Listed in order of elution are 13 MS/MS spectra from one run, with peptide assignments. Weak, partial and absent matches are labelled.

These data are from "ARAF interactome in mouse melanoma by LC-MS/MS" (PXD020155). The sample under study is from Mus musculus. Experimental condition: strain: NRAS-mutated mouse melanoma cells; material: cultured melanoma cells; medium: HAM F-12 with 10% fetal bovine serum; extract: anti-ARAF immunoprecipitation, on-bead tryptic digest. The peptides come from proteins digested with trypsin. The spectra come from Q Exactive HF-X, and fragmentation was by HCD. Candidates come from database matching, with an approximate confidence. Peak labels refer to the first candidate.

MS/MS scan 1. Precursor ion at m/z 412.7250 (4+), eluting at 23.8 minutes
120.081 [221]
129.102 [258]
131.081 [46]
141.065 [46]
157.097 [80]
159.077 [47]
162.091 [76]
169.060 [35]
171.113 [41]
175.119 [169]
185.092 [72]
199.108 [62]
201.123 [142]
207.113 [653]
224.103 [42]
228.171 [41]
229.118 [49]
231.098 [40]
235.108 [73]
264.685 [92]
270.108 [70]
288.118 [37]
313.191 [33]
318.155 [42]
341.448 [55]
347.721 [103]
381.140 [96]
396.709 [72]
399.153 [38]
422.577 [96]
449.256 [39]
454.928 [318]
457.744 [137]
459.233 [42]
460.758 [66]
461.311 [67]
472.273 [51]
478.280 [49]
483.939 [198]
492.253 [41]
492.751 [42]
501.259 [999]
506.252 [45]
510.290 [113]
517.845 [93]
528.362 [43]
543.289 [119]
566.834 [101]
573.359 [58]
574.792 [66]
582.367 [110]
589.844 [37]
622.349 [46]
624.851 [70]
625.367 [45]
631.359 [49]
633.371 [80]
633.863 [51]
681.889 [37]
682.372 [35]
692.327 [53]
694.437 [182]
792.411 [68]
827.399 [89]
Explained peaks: 528.362 (y4), 264.685 (y4++), 792.411 (y6), 396.709 (y6++), 460.758 (y7++), 510.290 (y8++), 566.834 (y9++), 631.359 (y10++), 681.889 (y11++), 454.928 (y11+++), 229.118 (b2), 501.259 (b13+++), 129.102 (y1-H2O), 694.437 (y6-H3PO4), 347.721 (y6-H3PO4++), 461.311 (y8-H3PO4++), 517.845 (y9-H3PO4++), 582.367 (y10-H3PO4++), 622.349 (y10-H2O++), 201.123 (a2), 131.081 (GT-CO internal), 141.065 (GT-H2O internal), 159.077 (GT internal), 228.171 (VK internal), 231.098 (TE internal), 270.108 (EGT-H2O internal), 288.118 (EGT internal)
Sequences that fit:
#1 VEGTEIVKPS(ph)PKRK [95%]
Explained intensity: 51%; Bonds covered: 9 of 13; Protein: E3 ubiquitin-protein ligase RBBP6 (Rbbp6, P97868); Position in protein: 1170-1183

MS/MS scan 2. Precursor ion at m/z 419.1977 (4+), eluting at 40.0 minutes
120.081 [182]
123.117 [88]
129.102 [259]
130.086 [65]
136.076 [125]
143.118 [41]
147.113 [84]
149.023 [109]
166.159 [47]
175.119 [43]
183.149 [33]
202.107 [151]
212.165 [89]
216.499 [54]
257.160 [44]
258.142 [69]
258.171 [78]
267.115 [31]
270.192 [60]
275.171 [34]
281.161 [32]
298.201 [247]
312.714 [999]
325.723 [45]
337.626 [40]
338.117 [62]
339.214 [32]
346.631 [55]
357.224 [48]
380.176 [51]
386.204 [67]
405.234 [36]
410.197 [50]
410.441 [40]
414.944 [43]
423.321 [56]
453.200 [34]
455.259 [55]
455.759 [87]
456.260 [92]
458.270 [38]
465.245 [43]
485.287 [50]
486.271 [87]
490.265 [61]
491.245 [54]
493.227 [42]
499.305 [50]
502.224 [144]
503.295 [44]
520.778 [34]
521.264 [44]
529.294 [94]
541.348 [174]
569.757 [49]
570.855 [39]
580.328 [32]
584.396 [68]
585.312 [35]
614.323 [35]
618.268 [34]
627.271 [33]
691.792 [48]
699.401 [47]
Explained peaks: 147.113 (y1), 275.171 (y2), 346.631 (y5++), 129.102 (y1-H2O), 130.086 (y1-NH3), 257.160 (y2-H2O), 258.142 (y2-NH3), 337.626 (y5-H2O++), 338.117 (y5-NH3++), 281.161 (b3-H2O), 410.197 (b4-H2O), 691.792 (b12-NH3++), 414.944 (p-NH3++++), 136.076 (imm. Y)
Sequences that fit:
#1 QGLETLKPDYSEQK with a calcium ion in place of two protons (+37.947 Da) (unlocalised) [40%]

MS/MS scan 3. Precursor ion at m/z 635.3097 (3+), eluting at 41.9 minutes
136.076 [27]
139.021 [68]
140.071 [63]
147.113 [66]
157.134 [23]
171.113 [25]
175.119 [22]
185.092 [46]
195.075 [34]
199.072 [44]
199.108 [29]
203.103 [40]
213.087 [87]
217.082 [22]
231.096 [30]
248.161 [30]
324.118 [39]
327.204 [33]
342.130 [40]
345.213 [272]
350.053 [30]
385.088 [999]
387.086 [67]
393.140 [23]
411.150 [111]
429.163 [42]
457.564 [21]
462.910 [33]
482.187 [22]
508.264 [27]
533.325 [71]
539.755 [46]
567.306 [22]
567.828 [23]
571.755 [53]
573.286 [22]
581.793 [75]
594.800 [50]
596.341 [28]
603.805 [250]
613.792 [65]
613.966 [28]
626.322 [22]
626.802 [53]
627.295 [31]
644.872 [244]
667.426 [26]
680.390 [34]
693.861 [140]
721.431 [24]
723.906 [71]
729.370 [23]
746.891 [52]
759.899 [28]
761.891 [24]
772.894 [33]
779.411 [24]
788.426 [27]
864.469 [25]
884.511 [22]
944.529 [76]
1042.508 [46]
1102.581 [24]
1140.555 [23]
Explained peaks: 147.113 (y1), 248.161 (y2), 345.213 (y3), 533.325 (y10++), 693.861 (y13++), 772.894 (y15++), 231.096 (b2), 327.204 (y3-H2O), 596.341 (y12-H3PO4++), 644.872 (y13-H3PO4++), 680.390 (y14-H3PO4++), 723.906 (y15-H3PO4++), 788.426 (y16-H3PO4++), 213.087 (b2-H2O), 342.130 (b3-H2O), 429.163 (b4-H2O), 203.103 (a2)
Sequences that fit:
#1 ETESAPGS(ph)PRAVTPVPTK [85%]
#2 ETESAPGSPRAVT(ph)PVPTK [10%]
Explained intensity: 31%; Bonds covered: 7 of 17; Protein: La-related protein 1 (Larp1, Q6ZQ58); Position in protein: 491-508

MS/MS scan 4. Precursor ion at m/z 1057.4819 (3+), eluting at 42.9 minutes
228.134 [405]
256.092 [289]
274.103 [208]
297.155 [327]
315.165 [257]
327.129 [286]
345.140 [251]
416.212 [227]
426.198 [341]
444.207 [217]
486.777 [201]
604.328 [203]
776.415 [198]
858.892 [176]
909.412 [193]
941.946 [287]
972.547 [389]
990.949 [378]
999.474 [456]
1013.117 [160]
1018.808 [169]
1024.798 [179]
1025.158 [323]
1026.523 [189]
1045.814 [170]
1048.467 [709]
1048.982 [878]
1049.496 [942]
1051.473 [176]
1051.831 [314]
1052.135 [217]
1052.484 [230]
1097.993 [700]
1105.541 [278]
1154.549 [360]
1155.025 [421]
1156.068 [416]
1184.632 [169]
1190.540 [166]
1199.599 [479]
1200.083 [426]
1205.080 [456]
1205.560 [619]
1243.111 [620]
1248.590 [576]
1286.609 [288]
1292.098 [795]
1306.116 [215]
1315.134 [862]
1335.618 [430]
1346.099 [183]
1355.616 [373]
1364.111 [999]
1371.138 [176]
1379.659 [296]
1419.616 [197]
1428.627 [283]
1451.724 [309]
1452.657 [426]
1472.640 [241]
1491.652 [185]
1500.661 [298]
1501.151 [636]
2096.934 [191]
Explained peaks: 776.415 (y6), 972.547 (y8), 486.777 (y8++), 858.892 (y16++), 909.412 (y17++), 990.949 (y18++), 1048.467 (y19++), 1097.993 (y20++), 1154.549 (y21++), 1205.080 (y22++), 1248.590 (y23++), 1292.098 (y24++), 1335.618 (y25++), 1364.111 (y26++), 1428.627 (y27++), 1500.661 (y29++), 228.134 (b3), 315.165 (b4), 444.207 (b5), 1190.540 (b13), 941.946 (y18-H3PO4++), 999.474 (y19-H3PO4++), 1105.541 (y21-H3PO4++), 1156.068 (y22-H3PO4++), 1199.599 (y23-H3PO4++), 1243.111 (y24-H3PO4++), 1286.609 (y25-H3PO4++), 1315.134 (y26-H3PO4++), 1355.616 (y26-NH3++), 1379.659 (y27-H3PO4++), 1419.616 (y27-H2O++), 1491.652 (y29-H2O++), 297.155 (b4-H2O), 426.198 (b5-H2O), 416.212 (a5), 1051.473 (p-H2O+++), 256.092 (GSE-H2O internal), 274.103 (GSE internal), 345.140 (AGSE internal), 1501.151 (y29++ isotope)
Sequences that fit:
#1 VAGSEGSSSTLVDYTSTSSTGGS(ph)PVRKSEEK [55%]
#2 VAGSEGSSSTLVDYTSTSS(ph)TGGSPVRKSEEK [15%]
#3 VAGSEGSSSTLVDYTSTS(ph)STGGSPVRKSEEK [10%]
#4 VAGSEGSSSTLVDYTS(ph)TSSTGGSPVRKSEEK [10%]
Protein: E3 ubiquitin-protein ligase RBBP6 (Rbbp6, P97868); Position in protein: 1256-1286

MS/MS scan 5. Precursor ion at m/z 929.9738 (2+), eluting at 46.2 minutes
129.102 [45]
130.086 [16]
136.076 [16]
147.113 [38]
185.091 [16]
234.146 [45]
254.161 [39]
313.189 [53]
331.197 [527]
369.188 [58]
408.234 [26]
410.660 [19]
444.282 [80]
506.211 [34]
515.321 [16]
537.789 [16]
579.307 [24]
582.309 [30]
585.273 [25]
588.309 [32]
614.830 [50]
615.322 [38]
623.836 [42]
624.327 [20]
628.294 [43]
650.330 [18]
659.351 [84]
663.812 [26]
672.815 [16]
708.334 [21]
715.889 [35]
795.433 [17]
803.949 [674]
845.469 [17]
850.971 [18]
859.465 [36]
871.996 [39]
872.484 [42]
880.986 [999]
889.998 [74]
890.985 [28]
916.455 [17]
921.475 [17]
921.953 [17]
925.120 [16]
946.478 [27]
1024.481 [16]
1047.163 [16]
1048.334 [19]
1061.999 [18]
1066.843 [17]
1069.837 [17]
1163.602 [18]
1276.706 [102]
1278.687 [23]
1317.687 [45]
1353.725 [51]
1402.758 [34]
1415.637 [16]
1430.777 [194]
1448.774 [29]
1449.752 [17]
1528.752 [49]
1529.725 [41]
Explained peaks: 147.113 (y1), 234.146 (y2), 331.197 (y3), 444.282 (y4), 515.321 (y5), 845.469 (y9), 1353.725 (y14), 803.949 (y16++), 506.211 (b4), 672.815 (b13++), 708.334 (b14++), 1528.752 (b15), 129.102 (y1-H2O), 130.086 (y1-NH3), 313.189 (y3-H2O), 795.433 (y16-NH3++), 408.234 (b4-H3PO4), 537.789 (b11-H3PO4++), 588.309 (b12-H3PO4++), 628.294 (b12-H2O++), 623.836 (b13-H3PO4++), 663.812 (b13-H2O++), 1317.687 (b14-H3PO4), 659.351 (b14-H3PO4++), 1430.777 (b15-H3PO4), 715.889 (b15-H3PO4++), 880.986 (p-H3PO4++), 921.475 (p-NH3++), 185.091 (PS internal), 254.161 (PR internal)
Sequences that fit:
#1 AT(ph)PRPTPVNSATAALPSK [95%]
Explained intensity: 77%; Bonds covered: 8 of 17; Protein: Treacle protein (Tcof1, O08784); Position in protein: 103-120

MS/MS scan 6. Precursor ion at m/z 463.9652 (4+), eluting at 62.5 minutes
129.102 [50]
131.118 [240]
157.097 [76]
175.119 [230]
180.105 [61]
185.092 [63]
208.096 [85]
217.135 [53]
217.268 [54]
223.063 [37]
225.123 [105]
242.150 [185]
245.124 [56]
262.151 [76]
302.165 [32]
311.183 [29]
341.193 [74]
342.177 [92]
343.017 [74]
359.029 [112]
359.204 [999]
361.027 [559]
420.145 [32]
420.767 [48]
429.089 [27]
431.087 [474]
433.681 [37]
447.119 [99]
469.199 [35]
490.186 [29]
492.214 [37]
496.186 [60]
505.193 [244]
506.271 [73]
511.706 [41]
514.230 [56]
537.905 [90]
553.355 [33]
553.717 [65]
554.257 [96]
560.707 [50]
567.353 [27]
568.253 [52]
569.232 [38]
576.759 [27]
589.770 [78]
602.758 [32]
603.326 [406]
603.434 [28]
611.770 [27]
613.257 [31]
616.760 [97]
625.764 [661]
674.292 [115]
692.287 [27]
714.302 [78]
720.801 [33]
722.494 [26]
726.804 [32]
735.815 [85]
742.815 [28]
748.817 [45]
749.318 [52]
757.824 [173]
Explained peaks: 175.119 (y1), 262.151 (y2), 359.204 (y3), 180.105 (y3++), 506.271 (y4), 603.326 (y5), 302.165 (y5++), 714.302 (y13++), 757.824 (y14++), 242.150 (b2), 245.124 (y2-NH3), 341.193 (y3-H2O), 342.177 (y3-NH3), 748.817 (y14-H2O++), 749.318 (y14-NH3++), 225.123 (b2-NH3)
Sequences that fit:
#1 LQPSSSPETGLDPFPSR with a calcium ion in place of two protons (+37.947 Da); the site is not settled [90%]
Protein: Ataxin-2-like protein (Atxn2l, Q7TQH0); Position in protein: 557-573

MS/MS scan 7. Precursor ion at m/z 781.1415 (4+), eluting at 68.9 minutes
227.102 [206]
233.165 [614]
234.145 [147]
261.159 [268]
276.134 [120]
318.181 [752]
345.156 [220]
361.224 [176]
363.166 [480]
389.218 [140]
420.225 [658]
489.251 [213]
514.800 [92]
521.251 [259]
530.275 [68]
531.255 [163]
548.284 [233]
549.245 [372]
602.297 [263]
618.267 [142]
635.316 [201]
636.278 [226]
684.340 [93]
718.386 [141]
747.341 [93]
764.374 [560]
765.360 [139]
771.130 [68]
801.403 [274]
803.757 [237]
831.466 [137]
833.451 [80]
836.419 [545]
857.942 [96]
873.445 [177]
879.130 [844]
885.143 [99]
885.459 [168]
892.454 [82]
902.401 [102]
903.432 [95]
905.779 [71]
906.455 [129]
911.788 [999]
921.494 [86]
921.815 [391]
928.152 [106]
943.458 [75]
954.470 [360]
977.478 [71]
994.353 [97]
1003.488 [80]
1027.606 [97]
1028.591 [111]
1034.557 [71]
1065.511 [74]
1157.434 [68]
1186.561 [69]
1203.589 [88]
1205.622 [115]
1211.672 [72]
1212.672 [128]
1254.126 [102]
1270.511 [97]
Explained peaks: 977.478 (y8), 489.251 (y8++), 1203.589 (y10), 602.297 (y10++), 801.403 (y14++), 857.942 (y15++), 1254.126 (y22++), 836.419 (y22+++), 911.788 (y24+++), 954.470 (y26+++), 1003.488 (y27+++), 261.159 (b2), 318.181 (b3), 389.218 (b4), 1186.561 (y10-NH3), 892.454 (y16-H3PO4++), 233.165 (a2), 361.224 (a4), 276.134 (FGA internal)
Sequences that fit:
#1 LFGAPEPSTIARS(ph)LPTTVPESPNYRNAR [65%]
#2 LFGAPEPS(ph)TIARSLPTTVPESPNYRNAR [15%]
#3 LFGAPEPST(ph)IARSLPTTVPESPNYRNAR [5%]
Protein: La-related protein 1 (Larp1, Q6ZQ58); Position in protein: 731-758

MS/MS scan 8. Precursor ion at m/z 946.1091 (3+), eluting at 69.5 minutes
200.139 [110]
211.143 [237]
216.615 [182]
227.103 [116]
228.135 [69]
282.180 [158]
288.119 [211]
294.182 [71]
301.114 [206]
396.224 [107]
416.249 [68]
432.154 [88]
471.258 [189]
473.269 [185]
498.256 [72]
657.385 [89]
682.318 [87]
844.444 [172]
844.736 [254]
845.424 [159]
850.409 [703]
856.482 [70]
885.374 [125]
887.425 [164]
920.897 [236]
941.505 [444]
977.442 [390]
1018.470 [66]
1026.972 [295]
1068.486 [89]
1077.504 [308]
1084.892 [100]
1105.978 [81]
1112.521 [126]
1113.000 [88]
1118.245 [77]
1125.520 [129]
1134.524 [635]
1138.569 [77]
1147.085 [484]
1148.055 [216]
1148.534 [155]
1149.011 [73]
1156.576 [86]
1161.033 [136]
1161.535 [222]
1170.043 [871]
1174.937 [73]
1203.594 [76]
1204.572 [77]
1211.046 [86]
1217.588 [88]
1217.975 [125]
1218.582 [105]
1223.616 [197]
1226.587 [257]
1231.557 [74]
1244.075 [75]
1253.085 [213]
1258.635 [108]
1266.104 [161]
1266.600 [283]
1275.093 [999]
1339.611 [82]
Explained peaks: 416.249 (y4), 473.269 (y5), 657.385 (y7), 856.482 (y9), 1156.576 (y12), 885.374 (y17++), 920.897 (y18++), 977.442 (y19++), 1026.972 (y20++), 1077.504 (y21++), 1134.524 (y22++), 1170.043 (y23++), 1226.587 (y24++), 1275.093 (y25++), 850.409 (y25+++), 1339.611 (y26++), 288.119 (b3), 498.256 (b5), 200.139 (y2-H2O), 228.135 (y5-H2O++), 1138.569 (y12-H2O), 1018.470 (y20-NH3++), 1068.486 (y21-H2O++), 1125.520 (y22-H2O++), 1161.033 (y23-H2O++), 1161.535 (y23-NH3++), 1217.588 (y24-H2O++), 1266.104 (y25-H2O++), 1266.600 (b13-NH3), 211.143 (PL internal), 227.103 (EP internal), 282.180 (PLA internal), 301.114 (EGN internal), 396.224 (PLAN internal)
Sequences that fit:
#1 SAEPLANTVLASETEEEGNAQALGPTAK + a calcium ion in place of two protons (+37.947 Da) (site open) [90%]
Protein: Treacle protein (Tcof1, O08784); Position in protein: 158-185

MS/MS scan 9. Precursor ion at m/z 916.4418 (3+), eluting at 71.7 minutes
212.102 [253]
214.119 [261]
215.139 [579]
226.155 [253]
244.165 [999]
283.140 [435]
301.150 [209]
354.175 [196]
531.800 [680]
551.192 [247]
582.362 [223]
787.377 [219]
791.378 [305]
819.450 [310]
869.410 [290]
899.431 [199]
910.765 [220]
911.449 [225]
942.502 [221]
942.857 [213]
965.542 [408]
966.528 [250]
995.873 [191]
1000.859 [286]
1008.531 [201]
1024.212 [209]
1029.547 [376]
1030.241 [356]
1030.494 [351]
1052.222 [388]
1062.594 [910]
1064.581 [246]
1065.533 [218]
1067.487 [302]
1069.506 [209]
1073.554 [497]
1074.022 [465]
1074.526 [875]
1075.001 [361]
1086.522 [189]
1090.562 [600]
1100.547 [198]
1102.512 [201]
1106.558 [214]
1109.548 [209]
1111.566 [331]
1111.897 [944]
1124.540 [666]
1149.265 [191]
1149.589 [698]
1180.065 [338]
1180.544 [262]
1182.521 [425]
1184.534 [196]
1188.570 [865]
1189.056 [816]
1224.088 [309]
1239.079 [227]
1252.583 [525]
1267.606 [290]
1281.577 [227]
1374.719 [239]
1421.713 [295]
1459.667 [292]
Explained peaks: 244.165 (y2), 582.362 (y5), 965.542 (y9), 1062.594 (y10), 531.800 (y10++), 1421.713 (y13), 1030.494 (y19++), 1074.022 (y20++), 1124.540 (y21++), 1188.570 (y22++), 1224.088 (y23++), 1267.606 (y24++), 214.119 (b3), 301.150 (b4), 226.155 (y2-H2O), 1180.065 (y22-NH3++), 283.140 (b4-H2O), 354.175 (b5-H2O), 910.765 (p-NH3+++), 1074.526 (y20++ isotope)
Sequences that fit:
#1 AAASAQTSSAVETLPMMPPQSAPIQPK plus a calcium ion in place of two protons (+37.947 Da), site not determined [40%]

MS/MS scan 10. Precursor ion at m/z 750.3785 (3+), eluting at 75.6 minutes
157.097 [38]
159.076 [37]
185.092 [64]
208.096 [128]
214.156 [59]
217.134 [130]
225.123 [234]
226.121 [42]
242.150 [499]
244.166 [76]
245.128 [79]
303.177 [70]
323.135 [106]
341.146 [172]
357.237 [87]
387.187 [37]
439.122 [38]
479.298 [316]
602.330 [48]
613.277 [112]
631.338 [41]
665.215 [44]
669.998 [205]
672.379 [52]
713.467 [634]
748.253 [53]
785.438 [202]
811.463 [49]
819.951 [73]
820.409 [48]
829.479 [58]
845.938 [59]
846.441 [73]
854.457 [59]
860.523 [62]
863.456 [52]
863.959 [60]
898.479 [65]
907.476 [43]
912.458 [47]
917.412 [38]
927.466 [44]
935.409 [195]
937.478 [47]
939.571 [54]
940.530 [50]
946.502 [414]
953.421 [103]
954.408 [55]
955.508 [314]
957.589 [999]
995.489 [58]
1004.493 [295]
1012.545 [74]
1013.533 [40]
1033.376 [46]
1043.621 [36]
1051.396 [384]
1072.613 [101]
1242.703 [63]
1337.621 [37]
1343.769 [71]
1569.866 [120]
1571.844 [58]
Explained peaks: 713.467 (y6), 357.237 (y6++), 957.589 (y8), 479.298 (y8++), 1072.613 (y9), 1343.769 (y12), 1569.866 (y14), 785.438 (y14++), 912.458 (y16++), 1004.493 (y18++), 669.998 (y18+++), 242.150 (b2), 939.571 (y8-H2O), 819.951 (y15-H3PO4++), 863.456 (y16-H3PO4++), 955.508 (y18-H3PO4++), 225.123 (b2-NH3), 214.156 (a2), 157.097 (PS-CO internal), 159.076 (TG internal), 185.092 (PS internal), 217.134 (PF-CO internal), 226.121 (QP internal), 245.128 (PF internal), 387.187 (TGLD internal), 439.122 (PSSS(ph) internal), 665.215 (PSSS(ph)PE internal), 863.959 (y16-H3PO4++ isotope)
Sequences that fit:
#1 LQPSSS(ph)PETGLDPFPSRILK [95%]
Explained intensity: 61%; Bonds covered: 7 of 19; Protein: Ataxin-2-like protein (Atxn2l, Q7TQH0); Position in protein: 557-576

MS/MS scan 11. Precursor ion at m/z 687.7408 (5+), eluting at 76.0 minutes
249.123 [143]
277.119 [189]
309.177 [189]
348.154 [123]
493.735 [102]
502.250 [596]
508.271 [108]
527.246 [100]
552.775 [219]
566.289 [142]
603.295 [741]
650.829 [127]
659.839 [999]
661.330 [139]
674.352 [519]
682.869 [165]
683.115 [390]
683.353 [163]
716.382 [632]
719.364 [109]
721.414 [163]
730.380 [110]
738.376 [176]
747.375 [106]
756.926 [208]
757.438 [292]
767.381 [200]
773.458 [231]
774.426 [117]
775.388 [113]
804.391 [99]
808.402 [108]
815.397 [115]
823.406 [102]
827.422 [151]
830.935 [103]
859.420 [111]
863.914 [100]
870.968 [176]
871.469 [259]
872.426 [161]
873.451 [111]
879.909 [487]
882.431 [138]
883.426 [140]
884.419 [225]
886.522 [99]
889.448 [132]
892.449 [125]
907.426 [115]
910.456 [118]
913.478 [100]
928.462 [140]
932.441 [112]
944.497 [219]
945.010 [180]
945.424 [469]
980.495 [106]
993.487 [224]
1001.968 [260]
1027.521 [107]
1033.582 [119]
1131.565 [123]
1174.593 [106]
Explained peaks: 309.177 (y5++), 502.250 (y9++), 552.775 (y10++), 603.295 (y11++), 659.839 (y12++), 716.382 (y13++), 277.119 (b2), 348.154 (b3), 879.909 (b15++), 945.424 (b16++), 1001.968 (b17++), 872.426 (b23+++), 493.735 (y9-NH3++), 650.829 (y12-H2O++), 249.123 (a2)
Sequences that fit:
#1 FEALDIEKAEHMETNMLILTTPSSDTRQGR via the M+1 peak [90%]
Explained intensity: 42%; Bonds covered: 11 of 29

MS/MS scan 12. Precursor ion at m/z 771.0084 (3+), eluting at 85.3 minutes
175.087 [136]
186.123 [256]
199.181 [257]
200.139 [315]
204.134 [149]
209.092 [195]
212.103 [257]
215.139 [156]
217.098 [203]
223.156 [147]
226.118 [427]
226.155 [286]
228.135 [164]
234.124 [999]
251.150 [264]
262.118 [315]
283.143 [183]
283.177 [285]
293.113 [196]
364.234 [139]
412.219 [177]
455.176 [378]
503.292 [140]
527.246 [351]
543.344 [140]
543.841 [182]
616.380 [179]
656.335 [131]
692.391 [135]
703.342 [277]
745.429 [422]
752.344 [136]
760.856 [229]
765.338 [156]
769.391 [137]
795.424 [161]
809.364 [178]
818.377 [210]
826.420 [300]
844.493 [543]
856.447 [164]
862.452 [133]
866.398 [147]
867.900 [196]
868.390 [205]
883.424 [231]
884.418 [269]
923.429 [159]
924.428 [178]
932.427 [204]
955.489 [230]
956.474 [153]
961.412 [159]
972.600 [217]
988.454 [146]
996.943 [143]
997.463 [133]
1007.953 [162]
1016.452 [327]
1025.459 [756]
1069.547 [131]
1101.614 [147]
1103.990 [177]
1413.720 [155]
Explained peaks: 204.134 (y2), 955.489 (y8), 760.856 (y13++), 818.377 (y14++), 867.900 (y15++), 932.427 (y16++), 996.943 (y17++), 1025.459 (y18++), 262.118 (b2), 186.123 (y2-H2O), 752.344 (y13-NH3++), 809.364 (y14-H2O++), 923.429 (y16-H2O++), 1016.452 (y18-H2O++), 234.124 (a2), 765.338 (p-NH3+++)
Sequences that fit:
#1 NFGEEVDDGNLKELFSQFGK with a calcium ion in place of two protons (+37.947 Da) (unlocalised) [40%]

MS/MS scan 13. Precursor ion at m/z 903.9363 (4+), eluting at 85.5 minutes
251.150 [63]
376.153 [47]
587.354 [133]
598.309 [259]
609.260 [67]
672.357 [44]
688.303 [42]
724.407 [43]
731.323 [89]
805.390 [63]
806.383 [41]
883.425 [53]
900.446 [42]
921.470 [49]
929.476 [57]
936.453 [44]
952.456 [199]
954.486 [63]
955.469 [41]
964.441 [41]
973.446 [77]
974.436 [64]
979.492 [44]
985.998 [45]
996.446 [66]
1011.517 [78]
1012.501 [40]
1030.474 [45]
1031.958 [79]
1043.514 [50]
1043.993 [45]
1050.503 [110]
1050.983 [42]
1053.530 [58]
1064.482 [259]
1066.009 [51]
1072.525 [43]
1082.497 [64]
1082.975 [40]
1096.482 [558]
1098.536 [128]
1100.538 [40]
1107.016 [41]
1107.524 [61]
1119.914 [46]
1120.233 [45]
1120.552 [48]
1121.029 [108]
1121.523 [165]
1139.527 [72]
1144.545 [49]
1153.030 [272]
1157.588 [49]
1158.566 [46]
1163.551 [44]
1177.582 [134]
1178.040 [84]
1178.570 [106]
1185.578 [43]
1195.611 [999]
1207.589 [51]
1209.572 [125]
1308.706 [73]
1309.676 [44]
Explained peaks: 587.354 (y5), 724.407 (y6), 954.486 (y8), 1011.517 (y9), 1098.536 (y10), 1195.611 (y11), 598.309 (y11++), 1308.706 (y12), 1072.525 (y20++), 1158.566 (y22++), 921.470 (y26+++), 376.153 (b3), 1177.582 (y11-H2O), 1178.570 (y11-NH3), 609.260 (PSGTEH internal)
Sequences that fit:
#1 VM(ox)EVTFQGEYPATLVSQGAEIIPSGTEHPVFPK, carrying a potassium ion in place of a proton (+37.956 Da) at an undetermined site [40%]